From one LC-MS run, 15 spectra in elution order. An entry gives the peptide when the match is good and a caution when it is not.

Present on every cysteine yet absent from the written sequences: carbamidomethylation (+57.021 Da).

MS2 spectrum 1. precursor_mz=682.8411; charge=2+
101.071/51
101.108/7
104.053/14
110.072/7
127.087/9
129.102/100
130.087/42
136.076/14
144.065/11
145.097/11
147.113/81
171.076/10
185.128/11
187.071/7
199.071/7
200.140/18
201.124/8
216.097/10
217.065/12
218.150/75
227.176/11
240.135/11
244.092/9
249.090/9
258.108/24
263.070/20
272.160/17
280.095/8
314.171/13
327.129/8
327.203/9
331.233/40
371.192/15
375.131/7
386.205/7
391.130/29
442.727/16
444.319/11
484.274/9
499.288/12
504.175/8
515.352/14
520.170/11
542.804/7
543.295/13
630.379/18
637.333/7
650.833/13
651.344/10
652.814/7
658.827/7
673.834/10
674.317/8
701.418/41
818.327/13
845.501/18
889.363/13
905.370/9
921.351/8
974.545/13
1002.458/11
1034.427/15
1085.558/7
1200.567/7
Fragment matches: nothing assigned
Plausible peptides: unknown
Neutral mass: 1363.668 Da

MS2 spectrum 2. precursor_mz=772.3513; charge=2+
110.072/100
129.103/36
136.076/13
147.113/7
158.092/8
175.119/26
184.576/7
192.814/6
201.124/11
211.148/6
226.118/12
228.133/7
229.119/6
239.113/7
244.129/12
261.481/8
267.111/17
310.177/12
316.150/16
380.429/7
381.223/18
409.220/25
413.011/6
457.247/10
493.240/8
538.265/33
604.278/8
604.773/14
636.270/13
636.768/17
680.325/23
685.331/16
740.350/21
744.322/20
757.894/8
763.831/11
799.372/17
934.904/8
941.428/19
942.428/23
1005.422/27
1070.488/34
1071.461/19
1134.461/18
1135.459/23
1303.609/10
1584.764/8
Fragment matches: 175.119 y1 | 744.322 y6 | 1005.422 y8 | 1134.461 y9 | 636.270 y10^2 | 409.220 b4 | 538.265 b5 | 685.331 b6 | 799.372 b7 | 158.092 y1-17 | 680.325 y6-64 | 1070.488 y9-64 | 604.278 y10-64^2 | 381.223 a4 | 110.072 imm(H) | 636.768 y10^2 M+1 | 1135.459 y9 M+1
Plausible peptides: {"ASLHEFNPMM[+15.9949]GHR with an M+1 precursor": "tentative", "ASLHEFNPM[+15.9949]MGHR with an M+1 precursor": "tentative", "ASLHEFNPMMGH[+15.9949]R with an M+1 precursor": "doubtful"}
Too few site-determining ions to place the modification firmly.
Neutral mass: 1542.688 Da (M+1 peak)

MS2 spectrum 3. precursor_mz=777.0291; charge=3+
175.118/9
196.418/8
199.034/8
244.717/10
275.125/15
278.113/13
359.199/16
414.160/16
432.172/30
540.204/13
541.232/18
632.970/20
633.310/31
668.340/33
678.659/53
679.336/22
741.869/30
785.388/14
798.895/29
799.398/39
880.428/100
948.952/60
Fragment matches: 175.118 y1 | 359.199 y3 | 668.340 y12^2 | 741.869 y13^2 | 798.895 y14^2 | 880.428 y15^2 | 948.952 y16^2 | 632.970 y16^3 | 678.659 y17^3 | 432.172 b3 | 785.388 y7-17 | 414.160 b3-18 | 275.125 int. HH | 278.113 int. YN | 633.310 y16^3 M+1 | 799.398 y14^2 M+1
Plausible peptides: {"YMHHYNFPSYSVGETRPSR with an M+1 precursor": "fairly confident"}
Modified residues: none; Theoretical neutral mass: 2327.0542 Da; Protein: Polyribonucleotide nucleotidyltransferase (pnp, B0M9S4); Neutral mass: 2328.065 Da (M+1 peak)

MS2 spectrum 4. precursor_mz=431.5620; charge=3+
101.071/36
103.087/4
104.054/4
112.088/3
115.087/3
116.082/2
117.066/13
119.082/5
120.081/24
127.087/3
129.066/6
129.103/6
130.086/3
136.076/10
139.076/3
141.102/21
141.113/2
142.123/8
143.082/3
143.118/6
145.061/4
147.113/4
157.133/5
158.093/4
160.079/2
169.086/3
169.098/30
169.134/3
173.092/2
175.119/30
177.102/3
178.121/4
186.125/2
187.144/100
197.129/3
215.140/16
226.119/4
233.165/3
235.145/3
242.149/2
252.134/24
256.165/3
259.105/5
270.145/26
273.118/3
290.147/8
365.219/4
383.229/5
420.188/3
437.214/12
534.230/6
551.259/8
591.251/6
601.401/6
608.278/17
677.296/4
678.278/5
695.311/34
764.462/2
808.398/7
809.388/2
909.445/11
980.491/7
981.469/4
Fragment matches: 175.119 y1 | 290.147 y2 | 437.214 y3 | 551.259 y4 | 608.278 y5 | 695.311 y6 | 808.398 y7 | 909.445 y8 | 980.491 y9 | 215.140 b2 | 383.229 b4 | 158.093 y1-17 | 273.118 y2-17 | 420.188 y3-17 | 534.230 y4-17 | 591.251 y5-17 | 677.296 y6-18 | 678.278 y6-17 | 197.129 b2-18 | 365.219 b4-18 | 187.144 a2 | 117.066 int. SG-28 | 141.102 int. PA-28 | 145.061 int. SG | 169.098 int. PA | 173.092 int. AT | 252.134 int. PAT-18 | 259.105 int. SGN | 270.145 int. PAT | 112.088 imm(R-17) | 120.081 imm(F)
Plausible peptides: {"TIPATISGNFDR with an M+1 precursor": "confident"}
Modified residues: none; Theoretical neutral mass: 1290.6568 Da; Protein: Pyruvate, phosphate dikinase (ppdK, B0MAG9); Neutral mass: 1291.664 Da (M+1 peak)

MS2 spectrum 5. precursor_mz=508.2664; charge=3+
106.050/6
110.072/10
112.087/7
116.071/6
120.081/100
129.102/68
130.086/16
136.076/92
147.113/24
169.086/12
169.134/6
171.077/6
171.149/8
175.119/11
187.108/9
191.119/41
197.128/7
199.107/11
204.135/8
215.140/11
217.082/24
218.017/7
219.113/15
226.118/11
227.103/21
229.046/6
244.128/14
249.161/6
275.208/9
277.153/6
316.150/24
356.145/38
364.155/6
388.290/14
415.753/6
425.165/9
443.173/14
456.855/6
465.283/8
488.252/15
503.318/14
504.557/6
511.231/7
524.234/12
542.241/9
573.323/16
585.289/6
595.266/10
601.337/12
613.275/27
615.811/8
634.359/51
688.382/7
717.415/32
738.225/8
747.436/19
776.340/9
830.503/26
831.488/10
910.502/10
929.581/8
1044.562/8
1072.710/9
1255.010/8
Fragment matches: 147.113 y1 | 388.290 y3 | 503.318 y4 | 634.359 y5 | 747.436 y6 | 910.502 y7 | 227.103 b2 | 356.145 b3 | 443.173 b4 | 542.241 b5 | 613.275 b6 | 776.340 b7 | 129.102 y1-18 | 130.086 y1-17 | 425.165 b4-18 | 524.234 b5-18 | 595.266 b6-18 | 199.107 a2 | 585.289 a6 | 316.150 int. ESV | 488.252 int. IMDK | 136.076 imm(Y)
Plausible peptides: {"PEESVAYIMDKLK": "confident"}
Modified residues: none; Theoretical neutral mass: 1521.7749 Da; Protein: Electron transfer flavoprotein small subunit (ANACAC_00252, B0M9N0); Neutral mass: 1521.777 Da

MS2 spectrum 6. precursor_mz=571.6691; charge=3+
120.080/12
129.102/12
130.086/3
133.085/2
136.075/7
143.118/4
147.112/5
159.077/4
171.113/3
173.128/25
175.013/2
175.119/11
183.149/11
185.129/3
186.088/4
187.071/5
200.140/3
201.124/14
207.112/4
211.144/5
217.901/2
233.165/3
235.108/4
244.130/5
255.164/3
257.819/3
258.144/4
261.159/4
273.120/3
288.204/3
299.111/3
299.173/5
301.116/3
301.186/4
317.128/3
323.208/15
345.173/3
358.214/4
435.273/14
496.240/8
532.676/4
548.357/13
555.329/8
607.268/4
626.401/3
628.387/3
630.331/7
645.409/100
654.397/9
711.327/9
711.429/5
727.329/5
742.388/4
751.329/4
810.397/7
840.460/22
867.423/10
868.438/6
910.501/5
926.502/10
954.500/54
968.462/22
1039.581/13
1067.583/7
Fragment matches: 175.119 y1 | 288.204 y2 | 435.273 y3 | 548.357 y4 | 645.409 y5 | 323.208 y5^2 | 171.113 b2 | 555.329 b5 | 654.397 b6 | 711.429 b7 | 840.460 b8 | 954.500 b9 | 1067.583 b10 | 628.387 y5-17 | 143.118 a2 | 626.401 a6 | 159.077 int. GE-28 | 183.149 int. IP-28 | 187.071 int. GE | 211.144 int. IP | 233.165 int. IF-28 | 261.159 int. IF | 301.116 int. GEN | 358.214 int. PIF | 120.080 imm(F)
Plausible peptides: {"AVREVVGENIPIFLR with an M+1 precursor": "confident"}
Modified residues: none; Theoretical neutral mass: 1710.9781 Da; Protein: Pyridine nucleotide-disulfide oxidoreductase (ANACAC_01731, B0MDT8); Neutral mass: 1711.985 Da (M+1 peak)

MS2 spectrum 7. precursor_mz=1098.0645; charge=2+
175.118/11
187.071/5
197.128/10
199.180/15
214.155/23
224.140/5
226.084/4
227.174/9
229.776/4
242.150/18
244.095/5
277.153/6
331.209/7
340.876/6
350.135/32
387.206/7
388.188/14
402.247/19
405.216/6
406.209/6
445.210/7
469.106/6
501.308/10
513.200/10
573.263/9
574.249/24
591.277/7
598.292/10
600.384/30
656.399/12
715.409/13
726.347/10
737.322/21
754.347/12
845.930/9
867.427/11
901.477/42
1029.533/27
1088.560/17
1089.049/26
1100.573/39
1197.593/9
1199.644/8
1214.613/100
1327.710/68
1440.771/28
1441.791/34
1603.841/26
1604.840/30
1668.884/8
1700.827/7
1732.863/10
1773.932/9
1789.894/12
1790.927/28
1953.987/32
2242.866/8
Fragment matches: 175.118 y1 | 331.209 y3 | 402.247 y4 | 501.308 y5 | 600.384 y6 | 715.409 y7 | 901.477 y9 | 1029.533 y10 | 1100.573 y11 | 1214.613 y12 | 1327.710 y13 | 1440.771 y14 | 1603.841 y15 | 1732.863 y16 | 1789.894 y17 | 242.150 b2 | 405.216 b3 | 591.277 b5 | 754.347 b6 | 867.427 b7 | 1197.593 y12-17 | 224.140 b2-18 | 387.206 b3-18 | 388.188 b3-17 | 445.210 b4-17 | 573.263 b5-18 | 574.249 b5-17 | 737.322 b6-17 | 214.155 a2 | 726.347 a6 | 1088.560 parent-18^2 | 1089.049 parent-17^2 | 187.071 int. GE | 199.180 int. LI-28 | 227.174 int. LI | 277.153 int. IY | 350.135 int. YGE | 513.200 int. YGEY | 1604.840 y15 M+1
Plausible peptides: {"QIYGEYLINAQGEDVVAGVR with an M+1 precursor": "confident"}
Modified residues: none; Theoretical neutral mass: 2193.1066 Da; Protein: Pyruvate, phosphate dikinase (ppdK, B0MAG9); Neutral mass: 2194.114 Da (M+1 peak)

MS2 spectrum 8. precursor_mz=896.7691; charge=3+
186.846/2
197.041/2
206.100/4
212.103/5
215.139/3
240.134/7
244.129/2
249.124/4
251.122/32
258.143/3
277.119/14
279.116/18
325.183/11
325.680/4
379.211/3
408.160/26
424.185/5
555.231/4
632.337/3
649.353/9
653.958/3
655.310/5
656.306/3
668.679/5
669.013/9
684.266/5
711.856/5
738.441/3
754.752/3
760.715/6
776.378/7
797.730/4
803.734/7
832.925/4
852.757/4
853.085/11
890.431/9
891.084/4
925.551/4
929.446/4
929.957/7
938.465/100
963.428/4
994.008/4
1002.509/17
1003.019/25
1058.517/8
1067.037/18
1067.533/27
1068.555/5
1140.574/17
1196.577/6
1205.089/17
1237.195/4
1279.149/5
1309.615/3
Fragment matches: 379.211 y3 | 649.353 y5 | 325.183 y5^2 | 1309.615 y11 | 655.310 y11^2 | 711.856 y12^2 | 776.378 y13^2 | 832.925 y14^2 | 938.465 y16^2 | 1002.509 y17^2 | 1067.037 y18^2 | 1140.574 y19^2 | 760.715 y19^3 | 1205.089 y20^2 | 803.734 y20^3 | 852.757 y21^3 | 279.116 b2 | 408.160 b3 | 555.231 b4 | 684.266 b5 | 632.337 y5-17 | 963.428 y8-17 | 929.446 y16-18^2 | 929.957 y16-17^2 | 994.008 y17-17^2 | 1058.517 y18-17^2 | 1196.577 y20-17^2 | 251.122 a2 | 890.431 parent-18^3 | 212.103 int. PN | 240.134 int. EK-18 | 249.124 int. FE-28 | 258.143 int. EK | 277.119 int. FE | 424.185 int. FEF | 853.085 y21^3 M+1 | 1003.019 y17^2 M+1 | 1067.533 y18^2 M+1
Plausible peptides: {"MFEFEKPNIEISEISEDNRFGR with an M+1 precursor": "confident"}
Modified residues: none; Theoretical neutral mass: 2686.2697 Da; Protein: DNA-directed RNA polymerase subunit alpha (rpoA, B0MGW4); Neutral mass: 2687.285 Da (M+1 peak)

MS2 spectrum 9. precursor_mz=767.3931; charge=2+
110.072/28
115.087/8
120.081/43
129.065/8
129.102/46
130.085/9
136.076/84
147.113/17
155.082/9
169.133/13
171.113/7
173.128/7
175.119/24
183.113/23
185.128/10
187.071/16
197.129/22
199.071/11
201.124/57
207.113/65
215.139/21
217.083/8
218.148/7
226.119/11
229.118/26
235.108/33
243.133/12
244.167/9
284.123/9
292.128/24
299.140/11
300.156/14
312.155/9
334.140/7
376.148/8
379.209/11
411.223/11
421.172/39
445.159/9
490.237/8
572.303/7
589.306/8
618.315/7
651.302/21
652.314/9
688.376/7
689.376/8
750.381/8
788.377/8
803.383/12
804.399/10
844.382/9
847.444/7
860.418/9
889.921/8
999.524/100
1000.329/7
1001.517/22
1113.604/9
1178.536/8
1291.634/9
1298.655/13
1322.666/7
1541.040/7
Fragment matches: 175.119 y1 | 490.237 y3 | 589.306 y4 | 688.376 y5 | 999.524 y8 | 235.108 b2 | 292.128 b3 | 421.172 b4 | 207.113 a2 | 300.156 int. GEI | 312.155 int. PVD | 334.140 int. FGE | 411.223 int. PVDV | 120.081 imm(F) | 689.376 y5 M+1
Plausible peptides: {"SFGEIPVDVVEWR with an M+1 precursor": "confident"}
Modified residues: none; Theoretical neutral mass: 1531.7671 Da; Protein: 3-dehydroquinate dehydratase (aroD, B0MDV6); Neutral mass: 1532.772 Da (M+1 peak)

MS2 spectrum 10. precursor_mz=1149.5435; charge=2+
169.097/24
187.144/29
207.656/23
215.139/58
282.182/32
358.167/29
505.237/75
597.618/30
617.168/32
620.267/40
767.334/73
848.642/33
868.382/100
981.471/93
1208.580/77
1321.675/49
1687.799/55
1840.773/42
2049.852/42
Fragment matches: 505.237 y5 | 620.267 y6 | 767.334 y7 | 868.382 y8 | 981.471 y9 | 1208.580 y11 | 1321.675 y12 | 215.139 b2 | 187.144 a2
Plausible peptides: {"TILEDDCELNILTFDSEGGR with an M+1 precursor": "fairly confident"}
Modified residues: only the fixed ones; Theoretical neutral mass: 2296.0529 Da; Protein: Threonine--tRNA ligase (thrS, B0MD04); Neutral mass: 2297.072 Da (M+1 peak)

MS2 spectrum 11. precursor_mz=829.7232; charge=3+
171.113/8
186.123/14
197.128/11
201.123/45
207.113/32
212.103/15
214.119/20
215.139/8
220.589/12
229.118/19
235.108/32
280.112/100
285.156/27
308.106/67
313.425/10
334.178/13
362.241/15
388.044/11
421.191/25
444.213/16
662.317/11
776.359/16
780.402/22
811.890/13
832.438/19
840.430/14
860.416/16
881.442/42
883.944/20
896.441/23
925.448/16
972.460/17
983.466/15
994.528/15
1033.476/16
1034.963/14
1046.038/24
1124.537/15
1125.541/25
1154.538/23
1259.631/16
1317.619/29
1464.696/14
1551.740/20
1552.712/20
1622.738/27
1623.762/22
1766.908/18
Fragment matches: 362.241 y3 | 780.402 y7 | 881.442 y8 | 994.528 y9 | 1154.538 y10 | 1317.619 y11 | 1464.696 y12 | 1551.740 y13 | 776.359 y13^2 | 1622.738 y14 | 811.890 y14^2 | 925.448 y17^2 | 1033.476 y19^2 | 308.106 b2 | 421.191 b3 | 280.112 a2 | 171.113 int. GI | 197.128 int. IT-18 | 207.113 int. SF-28 | 215.139 int. IT | 235.108 int. SF
Plausible peptides: {"CFITN[+0.9840]GGIASFYCITAMTDKSK with an M+1 precursor": "fairly confident"}
Modified residues: deamidation on N5; Theoretical neutral mass: 2485.1328 Da; Protein: Acyl-CoA dehydrogenase, C-terminal domain protein (ANACAC_01346, B0MCQ4); Neutral mass: 2486.148 Da (M+1 peak)

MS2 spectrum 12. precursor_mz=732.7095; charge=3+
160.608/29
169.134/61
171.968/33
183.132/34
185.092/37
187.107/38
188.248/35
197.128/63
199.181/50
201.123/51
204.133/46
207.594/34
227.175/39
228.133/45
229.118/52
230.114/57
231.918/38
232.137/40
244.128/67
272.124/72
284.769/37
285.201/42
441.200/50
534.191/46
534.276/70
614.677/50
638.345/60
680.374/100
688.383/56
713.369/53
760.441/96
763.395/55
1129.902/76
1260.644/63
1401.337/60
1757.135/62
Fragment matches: 204.133 y2 | 534.276 y6 | 760.441 y8 | 680.374 y15^2 | 272.124 b3 | 187.107 y2-17 | 244.128 a3 | 230.114 int. TGA
Plausible peptides: {"DGVYAGGDTVTGAATVILAMGAGK with an M+1 precursor": "tentative"}
Neutral mass: 2195.107 Da (M+1 peak)

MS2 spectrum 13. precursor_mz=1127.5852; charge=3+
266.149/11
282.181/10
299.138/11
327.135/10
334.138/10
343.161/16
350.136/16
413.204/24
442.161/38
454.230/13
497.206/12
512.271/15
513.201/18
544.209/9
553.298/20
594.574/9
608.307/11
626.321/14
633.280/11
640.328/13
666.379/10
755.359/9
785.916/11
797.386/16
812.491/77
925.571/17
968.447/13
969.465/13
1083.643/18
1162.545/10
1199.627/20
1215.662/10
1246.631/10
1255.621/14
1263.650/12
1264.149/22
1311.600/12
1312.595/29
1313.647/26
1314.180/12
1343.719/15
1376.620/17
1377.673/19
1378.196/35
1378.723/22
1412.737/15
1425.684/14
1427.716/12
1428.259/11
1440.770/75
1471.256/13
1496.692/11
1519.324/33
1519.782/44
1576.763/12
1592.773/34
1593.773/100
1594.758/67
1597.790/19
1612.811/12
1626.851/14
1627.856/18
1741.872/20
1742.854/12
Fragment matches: 812.491 y7 | 925.571 y8 | 1083.643 y10 | 1343.719 y12 | 1440.770 y13 | 1626.851 y14 | 1741.872 y15 | 1199.627 y21^2 | 1264.149 y22^2 | 1378.196 y24^2 | 1427.716 y25^2 | 1471.256 y26^2 | 1519.782 y27^2 | 1612.811 y29^2 | 343.161 b4 | 626.321 b7 | 755.359 b8 | 1255.621 y22-17^2 | 608.307 b7-18 | 282.181 int. ALP | 334.138 int. Q[+0.9840]FG | 413.204 int. PSVE | 454.230 int. LPEN | 512.271 int. PSVEV | 553.298 int. PENLV | 666.379 int. PENLVL | 1627.856 y14 M+1
Plausible peptides: {"GVADPSVEVQ[+0.9840]FGPNIKDWPEMSALPENLVLK": "leaning", "GVADPSVEVQFGPN[+0.9840]IKDWPEMSALPENLVLK": "doubtful"}
Too few site-determining ions to place the modification firmly.
Protein: Aconitase domain protein (ANACAC_01202, B0MCB1); Neutral mass: 3379.734 Da

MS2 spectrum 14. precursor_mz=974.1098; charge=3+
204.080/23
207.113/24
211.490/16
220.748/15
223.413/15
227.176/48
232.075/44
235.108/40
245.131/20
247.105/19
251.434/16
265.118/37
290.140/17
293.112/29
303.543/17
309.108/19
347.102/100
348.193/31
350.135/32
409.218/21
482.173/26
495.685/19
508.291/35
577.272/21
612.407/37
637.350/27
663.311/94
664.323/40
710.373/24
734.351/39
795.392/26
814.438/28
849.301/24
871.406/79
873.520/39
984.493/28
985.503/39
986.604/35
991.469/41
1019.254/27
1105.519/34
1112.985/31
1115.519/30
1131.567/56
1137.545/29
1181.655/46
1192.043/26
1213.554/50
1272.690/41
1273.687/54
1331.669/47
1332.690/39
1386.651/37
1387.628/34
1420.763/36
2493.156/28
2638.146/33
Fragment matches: 290.140 y2 | 663.311 y5 | 734.351 y6 | 871.406 y7 | 984.493 y8 | 1131.567 y9 | 1331.669 y11 | 1112.985 y18^2 | 232.075 b2 | 347.102 b3 | 204.080 a2 | 348.193 int. YAL | 350.135 int. ADY | 985.503 y8 M+1
Plausible peptides: {"CADYALEDFDNCLSIFIHAPFEDR with an M+2 precursor": "leaning", "CADYALEDFDN[+0.9840]CLSIFIHAPFEDR with an M+1 precursor": "doubtful"}
Deamidation and a 13C precursor both add about 1 Da.
Protein: Cytidylate kinase (ANACAC_01462, B0MD19); Neutral mass: 2919.308 Da (M+2 peak)

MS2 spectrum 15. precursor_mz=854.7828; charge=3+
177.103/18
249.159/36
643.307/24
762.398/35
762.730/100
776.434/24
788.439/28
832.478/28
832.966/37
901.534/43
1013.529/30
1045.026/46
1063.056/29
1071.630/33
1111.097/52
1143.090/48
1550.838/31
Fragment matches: 788.439 y6 | 901.534 y7 | 1071.630 y9 | 1550.838 y14 | 832.478 y15^2 | 1045.026 y18^2 | 1143.090 y20^2 | 762.398 y20^3 | 1111.097 y20-64^2 | 249.159 a2 | 762.730 y20^3 M+1
Plausible peptides: {"YLPVDM[+15.9949]YIGGVEHAVLHLLYSR with an M+1 precursor": "fairly confident"}
Modified residues: oxidation on M6; Theoretical neutral mass: 2560.3148 Da; Protein: Leucine--tRNA ligase (leuS, B0MC69); Neutral mass: 2561.327 Da (M+1 peak)

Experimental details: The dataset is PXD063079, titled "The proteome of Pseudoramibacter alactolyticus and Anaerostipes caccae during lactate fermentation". The study's record names Anaerostipes caccae and Pseudoramibacter alactolyticus. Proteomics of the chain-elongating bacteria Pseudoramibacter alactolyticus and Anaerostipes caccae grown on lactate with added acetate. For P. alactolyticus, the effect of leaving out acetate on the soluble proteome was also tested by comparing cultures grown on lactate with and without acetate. Experimental condition: material: cells; time: mid-exponential phase. Digestion protease: trypsin. Data were collected with HCD fragmentation on Q Exactive.